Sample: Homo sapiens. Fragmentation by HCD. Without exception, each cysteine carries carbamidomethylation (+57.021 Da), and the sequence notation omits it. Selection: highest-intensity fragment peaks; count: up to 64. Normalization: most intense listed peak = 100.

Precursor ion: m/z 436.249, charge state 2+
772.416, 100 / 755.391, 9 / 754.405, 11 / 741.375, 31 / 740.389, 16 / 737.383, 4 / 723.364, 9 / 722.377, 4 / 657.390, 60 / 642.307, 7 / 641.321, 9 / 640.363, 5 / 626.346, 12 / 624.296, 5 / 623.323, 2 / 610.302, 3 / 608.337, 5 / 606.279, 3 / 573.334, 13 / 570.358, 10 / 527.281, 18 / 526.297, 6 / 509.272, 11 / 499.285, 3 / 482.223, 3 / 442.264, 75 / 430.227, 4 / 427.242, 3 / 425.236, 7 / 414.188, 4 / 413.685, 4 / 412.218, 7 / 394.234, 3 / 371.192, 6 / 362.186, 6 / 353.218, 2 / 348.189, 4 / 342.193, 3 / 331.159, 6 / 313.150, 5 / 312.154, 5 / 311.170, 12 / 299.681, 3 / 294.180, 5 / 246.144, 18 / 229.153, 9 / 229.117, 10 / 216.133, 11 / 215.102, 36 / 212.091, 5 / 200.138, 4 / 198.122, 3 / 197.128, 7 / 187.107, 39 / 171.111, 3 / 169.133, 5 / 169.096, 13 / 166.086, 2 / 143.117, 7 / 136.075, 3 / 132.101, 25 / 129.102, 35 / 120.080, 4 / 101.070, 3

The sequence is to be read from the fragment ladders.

Given a precursor m/z of 436.249 and a charge of 2+, the neutral mass equals 870.483 Da.

Here is the y series, read from the C-terminus and starting from water plus a proton (19.018):
y1 132.101: +113.083 = L/I
y2 246.144: +114.043 = N
y4 442.264: +196.120 = maybe P + V; order not shown
y5 570.358: +128.094 = K
y6 657.390: +87.032 = S
y7 772.416: +115.026 = D
Last y ion to MH+: 99.07 = V

From the N-terminus, the b series, with one proton (1.007) as its origin:
b2 215.102: +214.095 = maybe D + V; order not shown
b4 430.227: +215.125 = maybe K + S; order not shown
b5 527.281: +97.054 = P
b6 626.346: +99.065 = V
b7 740.389: +114.043 = N
Taking water and the last b ion from MH+ leaves 113.09 = L/I

The peptide matched here is VDSKPVNL; its mass is calculated as 870.481 Da. The steps do not tell L from I, so the letters chosen there are not shown by the ladders.

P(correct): 99%
Fragment annotation:
| m/z | ion |
|---|---|
| 132.101 | y1+ |
| 246.144 | y2+ |
| 442.264 | y4+ |
| 570.358 | y5+ |
| 657.390 | y6+ |
| 772.416 | y7+ |
| 215.102 | b2+ |
| 430.227 | b4+ |
| 527.281 | b5+ |
| 626.346 | b6+ |
| 740.389 | b7+ |
| 229.117 | y2-NH3+ |
| 425.236 | y4-NH3+ |
| 640.363 | y6-NH3+ |
| 754.405 | y7-H2O+ |
| 755.391 | y7-NH3+ |
| 412.218 | b4-H2O+ |
| 509.272 | b5-H2O+ |
| 608.337 | b6-H2O+ |
| 722.377 | b7-H2O+ |
| 723.364 | b7-NH3+ |
| 362.186 | b7-NH3++ |
| 187.107 | a2+ |
| 499.285 | a5+ |
| 427.242 | parent-H2O++ |
| 169.133 | internal PV-CO |
| 197.128 | internal PV |
| 198.122 | internal SK-H2O |
| 216.133 | internal SK |
| 311.170 | internal PVN |
| 313.150 | internal DSK-H2O |
| 331.159 | internal DSK |